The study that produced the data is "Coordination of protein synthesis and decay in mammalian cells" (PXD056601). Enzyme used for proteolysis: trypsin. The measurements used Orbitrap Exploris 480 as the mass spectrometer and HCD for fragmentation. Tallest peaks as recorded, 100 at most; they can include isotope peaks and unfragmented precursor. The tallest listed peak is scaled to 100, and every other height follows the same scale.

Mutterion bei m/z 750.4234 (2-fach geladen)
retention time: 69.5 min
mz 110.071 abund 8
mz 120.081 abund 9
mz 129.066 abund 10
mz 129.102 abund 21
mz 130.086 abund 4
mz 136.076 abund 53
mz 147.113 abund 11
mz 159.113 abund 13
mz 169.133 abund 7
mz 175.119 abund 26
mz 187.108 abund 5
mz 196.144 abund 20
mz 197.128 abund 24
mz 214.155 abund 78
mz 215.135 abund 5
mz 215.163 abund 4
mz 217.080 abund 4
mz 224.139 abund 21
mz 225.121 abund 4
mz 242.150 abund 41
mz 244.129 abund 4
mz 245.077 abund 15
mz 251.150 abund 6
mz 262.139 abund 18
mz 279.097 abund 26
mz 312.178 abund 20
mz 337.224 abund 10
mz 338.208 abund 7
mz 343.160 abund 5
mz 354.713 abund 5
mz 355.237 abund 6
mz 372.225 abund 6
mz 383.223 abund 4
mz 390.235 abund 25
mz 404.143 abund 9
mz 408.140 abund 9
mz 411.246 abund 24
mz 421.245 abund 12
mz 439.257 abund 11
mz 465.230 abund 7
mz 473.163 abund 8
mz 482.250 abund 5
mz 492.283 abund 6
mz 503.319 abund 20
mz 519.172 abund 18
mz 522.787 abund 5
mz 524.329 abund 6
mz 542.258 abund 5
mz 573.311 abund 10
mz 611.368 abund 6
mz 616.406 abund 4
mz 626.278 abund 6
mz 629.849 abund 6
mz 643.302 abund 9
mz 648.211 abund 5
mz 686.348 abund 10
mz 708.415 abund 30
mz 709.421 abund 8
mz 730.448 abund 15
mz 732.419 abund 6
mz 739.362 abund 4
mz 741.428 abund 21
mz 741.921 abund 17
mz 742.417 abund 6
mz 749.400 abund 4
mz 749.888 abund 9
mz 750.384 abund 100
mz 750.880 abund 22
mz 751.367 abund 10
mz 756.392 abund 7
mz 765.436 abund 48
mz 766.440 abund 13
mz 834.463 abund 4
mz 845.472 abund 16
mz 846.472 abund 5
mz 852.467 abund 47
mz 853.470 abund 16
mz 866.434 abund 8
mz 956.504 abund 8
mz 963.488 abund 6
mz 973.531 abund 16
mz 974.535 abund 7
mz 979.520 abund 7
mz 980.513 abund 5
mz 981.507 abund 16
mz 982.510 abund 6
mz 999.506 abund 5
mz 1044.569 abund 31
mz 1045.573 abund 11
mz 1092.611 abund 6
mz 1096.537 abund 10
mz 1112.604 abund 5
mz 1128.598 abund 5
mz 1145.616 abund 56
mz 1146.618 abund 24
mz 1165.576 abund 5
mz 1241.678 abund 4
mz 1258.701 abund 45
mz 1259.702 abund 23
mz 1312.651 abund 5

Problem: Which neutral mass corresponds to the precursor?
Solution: Computed: 1498.832 Da. Method: (m/z − 1.00728) × 2.

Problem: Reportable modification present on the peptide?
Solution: None to report.

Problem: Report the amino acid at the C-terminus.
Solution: Lysine (K)

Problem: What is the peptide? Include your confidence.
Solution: QIITAQDNIIKDK
Reliability: almost certain
Alternative assignments: -

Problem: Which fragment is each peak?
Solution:
214.155  a2+
1145.616  y10+
1258.701  y11+
242.150  b2+
1044.569  y9+
390.235  y3+
1146.618  y10+ 13C
1259.702  y11+ 13C
129.102  y1-H2O+
224.139  b2-H2O+
503.319  y4+
262.139  y2+
845.472  y7+
973.531  y8+
730.448  y6+
147.113  y1+
439.257  b4-NH3+
1045.573  y9+ 13C
337.224  b3-H2O+
573.311  y10++
956.504  y8-NH3+
866.434  b8-H2O+
979.520  b9-H2O+
338.208  b3-NH3+
974.535  y8+ 13C
355.237  b3+
372.225  y3-H2O+
629.849  y11++
1092.611  b10-H2O+
1128.598  y10-NH3+
343.160  internal DNI
522.787  y9++
846.472  y7+ 13C
244.129  y2-H2O+
225.121  b2-NH3+
130.086  y1-NH3+
1241.678  y11-NH3+
616.406  y5+

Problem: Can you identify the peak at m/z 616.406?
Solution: m/z: 616.406 | Ion: y5+ | Description: the last 5 residues (IIKDK), charge 1+

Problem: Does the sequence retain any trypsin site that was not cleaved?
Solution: Missed sites: 1, after K11.

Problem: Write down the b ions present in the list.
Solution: b2 and b3.

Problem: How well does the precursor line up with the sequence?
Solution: Against the calculated m/z of 750.4250, the error is -2.2 ppm.